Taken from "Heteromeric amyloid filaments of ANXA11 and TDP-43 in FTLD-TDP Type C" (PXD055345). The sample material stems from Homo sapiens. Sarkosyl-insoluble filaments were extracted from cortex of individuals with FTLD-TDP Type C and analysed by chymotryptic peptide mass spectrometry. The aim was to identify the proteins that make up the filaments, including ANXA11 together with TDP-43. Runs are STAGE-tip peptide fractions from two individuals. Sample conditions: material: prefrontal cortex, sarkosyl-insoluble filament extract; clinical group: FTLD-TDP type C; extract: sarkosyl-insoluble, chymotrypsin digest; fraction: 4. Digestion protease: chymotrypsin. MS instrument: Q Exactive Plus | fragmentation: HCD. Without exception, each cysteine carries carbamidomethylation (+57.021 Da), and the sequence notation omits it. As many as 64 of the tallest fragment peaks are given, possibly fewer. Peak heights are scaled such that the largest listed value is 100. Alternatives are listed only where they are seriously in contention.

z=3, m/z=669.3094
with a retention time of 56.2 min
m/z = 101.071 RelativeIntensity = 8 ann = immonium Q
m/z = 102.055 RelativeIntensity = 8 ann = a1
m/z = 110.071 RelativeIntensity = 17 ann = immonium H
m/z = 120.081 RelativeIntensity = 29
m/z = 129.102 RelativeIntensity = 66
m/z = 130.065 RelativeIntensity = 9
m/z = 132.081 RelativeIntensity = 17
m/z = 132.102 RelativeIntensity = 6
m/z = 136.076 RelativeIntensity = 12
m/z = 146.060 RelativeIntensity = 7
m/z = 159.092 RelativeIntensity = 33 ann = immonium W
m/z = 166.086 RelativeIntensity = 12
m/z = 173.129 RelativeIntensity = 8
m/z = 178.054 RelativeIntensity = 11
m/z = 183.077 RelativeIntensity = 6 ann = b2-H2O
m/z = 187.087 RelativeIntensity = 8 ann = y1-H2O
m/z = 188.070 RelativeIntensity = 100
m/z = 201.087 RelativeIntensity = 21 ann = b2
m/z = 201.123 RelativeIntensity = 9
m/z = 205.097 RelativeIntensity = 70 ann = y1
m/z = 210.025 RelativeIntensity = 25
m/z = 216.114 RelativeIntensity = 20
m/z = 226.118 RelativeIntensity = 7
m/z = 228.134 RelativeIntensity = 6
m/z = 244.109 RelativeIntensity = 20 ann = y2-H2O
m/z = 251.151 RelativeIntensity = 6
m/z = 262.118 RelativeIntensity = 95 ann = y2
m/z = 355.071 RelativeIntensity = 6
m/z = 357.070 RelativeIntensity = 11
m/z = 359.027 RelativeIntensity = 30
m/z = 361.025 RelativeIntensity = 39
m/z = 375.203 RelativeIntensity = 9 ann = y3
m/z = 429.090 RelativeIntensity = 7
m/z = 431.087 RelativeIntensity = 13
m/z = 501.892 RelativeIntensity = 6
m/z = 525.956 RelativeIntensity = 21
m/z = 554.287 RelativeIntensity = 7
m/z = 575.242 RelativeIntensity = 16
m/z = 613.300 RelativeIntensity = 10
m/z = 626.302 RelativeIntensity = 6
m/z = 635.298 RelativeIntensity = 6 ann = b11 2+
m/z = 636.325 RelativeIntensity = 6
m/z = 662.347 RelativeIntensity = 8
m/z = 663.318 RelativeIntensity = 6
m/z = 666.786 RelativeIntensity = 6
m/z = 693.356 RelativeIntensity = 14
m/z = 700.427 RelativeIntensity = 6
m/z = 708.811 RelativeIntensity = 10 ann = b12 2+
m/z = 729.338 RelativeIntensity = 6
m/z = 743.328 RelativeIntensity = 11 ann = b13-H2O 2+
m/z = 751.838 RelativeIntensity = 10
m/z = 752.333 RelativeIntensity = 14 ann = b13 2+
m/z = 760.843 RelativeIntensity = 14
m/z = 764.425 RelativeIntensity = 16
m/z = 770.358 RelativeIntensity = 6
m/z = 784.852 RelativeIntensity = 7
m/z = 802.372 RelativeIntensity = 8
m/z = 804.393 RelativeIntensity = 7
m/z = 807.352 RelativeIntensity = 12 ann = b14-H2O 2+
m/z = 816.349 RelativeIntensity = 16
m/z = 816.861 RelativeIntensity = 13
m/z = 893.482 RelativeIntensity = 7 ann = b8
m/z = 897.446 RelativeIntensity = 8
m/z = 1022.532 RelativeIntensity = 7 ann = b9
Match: EAVTKNIHESCM(ox)SQIGW
Est. probability: 99%
Formula: C84H132N24O29S2
Precursor error: +1.5 ppm
Explained intensity: 35%
Cleavages seen: 9 of 16
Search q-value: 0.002
From protein: Glucose-6-phosphate 1-dehydrogenase (G6PD, P11413)
Organism: Homo sapiens
Measured neutral mass: 2004.906 Da
Order not fixed by the main ion series: E1-A2, V3-H8, S10-C11